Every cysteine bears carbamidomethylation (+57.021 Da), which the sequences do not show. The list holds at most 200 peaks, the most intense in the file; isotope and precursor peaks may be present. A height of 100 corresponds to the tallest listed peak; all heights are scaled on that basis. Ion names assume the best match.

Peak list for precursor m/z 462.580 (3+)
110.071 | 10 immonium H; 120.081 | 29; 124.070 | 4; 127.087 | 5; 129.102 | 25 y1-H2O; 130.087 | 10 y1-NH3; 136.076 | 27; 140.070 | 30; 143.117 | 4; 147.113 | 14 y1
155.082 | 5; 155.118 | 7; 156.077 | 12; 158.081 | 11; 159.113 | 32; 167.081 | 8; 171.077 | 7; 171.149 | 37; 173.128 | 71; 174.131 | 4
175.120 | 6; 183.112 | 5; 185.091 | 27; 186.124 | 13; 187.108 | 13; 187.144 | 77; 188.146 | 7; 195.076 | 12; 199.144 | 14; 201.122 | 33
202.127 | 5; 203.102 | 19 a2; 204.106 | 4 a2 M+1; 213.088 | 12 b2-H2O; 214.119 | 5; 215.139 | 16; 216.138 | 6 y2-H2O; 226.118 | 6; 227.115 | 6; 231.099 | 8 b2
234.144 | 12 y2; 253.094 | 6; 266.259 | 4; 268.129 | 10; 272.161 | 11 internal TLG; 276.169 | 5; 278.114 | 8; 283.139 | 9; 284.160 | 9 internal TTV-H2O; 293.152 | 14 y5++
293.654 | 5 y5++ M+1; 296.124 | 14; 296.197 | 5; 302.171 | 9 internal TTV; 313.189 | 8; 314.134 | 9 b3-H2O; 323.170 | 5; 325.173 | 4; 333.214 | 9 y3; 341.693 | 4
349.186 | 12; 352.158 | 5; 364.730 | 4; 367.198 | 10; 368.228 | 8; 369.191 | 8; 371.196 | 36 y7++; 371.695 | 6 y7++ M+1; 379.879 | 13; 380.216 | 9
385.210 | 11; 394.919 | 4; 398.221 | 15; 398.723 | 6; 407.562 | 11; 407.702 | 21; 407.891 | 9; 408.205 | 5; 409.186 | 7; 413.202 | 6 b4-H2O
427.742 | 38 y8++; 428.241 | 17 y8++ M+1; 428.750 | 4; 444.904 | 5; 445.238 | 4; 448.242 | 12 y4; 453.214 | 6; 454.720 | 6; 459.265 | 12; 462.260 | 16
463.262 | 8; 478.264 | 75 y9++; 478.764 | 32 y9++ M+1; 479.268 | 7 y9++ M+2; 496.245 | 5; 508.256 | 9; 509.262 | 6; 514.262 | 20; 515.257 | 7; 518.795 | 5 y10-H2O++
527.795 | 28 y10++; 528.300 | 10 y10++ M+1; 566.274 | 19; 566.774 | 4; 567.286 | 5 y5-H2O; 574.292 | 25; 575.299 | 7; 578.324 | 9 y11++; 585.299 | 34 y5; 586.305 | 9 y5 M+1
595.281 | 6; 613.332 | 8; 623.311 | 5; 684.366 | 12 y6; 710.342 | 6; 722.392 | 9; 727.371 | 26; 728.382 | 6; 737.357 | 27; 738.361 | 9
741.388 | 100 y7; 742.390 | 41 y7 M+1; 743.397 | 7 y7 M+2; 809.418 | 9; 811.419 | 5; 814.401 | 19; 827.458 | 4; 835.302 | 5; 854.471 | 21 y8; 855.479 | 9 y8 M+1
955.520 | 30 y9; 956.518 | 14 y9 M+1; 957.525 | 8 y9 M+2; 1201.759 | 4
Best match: ETTVTLGVHDVSK
Posterior probability: 0.99
Calculated mass: 1384.7198 Da
Share of listed intensity explained: 41%
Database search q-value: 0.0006
Observed mass: 1384.718 Da

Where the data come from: The biological material was derived from Rattus norvegicus. Sample details: material: decellularized polycaprolactone fiber reinforced biotube. The digesting enzyme was trypsin. Peptides were fragmented with HCD and the spectra were recorded on Orbitrap Fusion.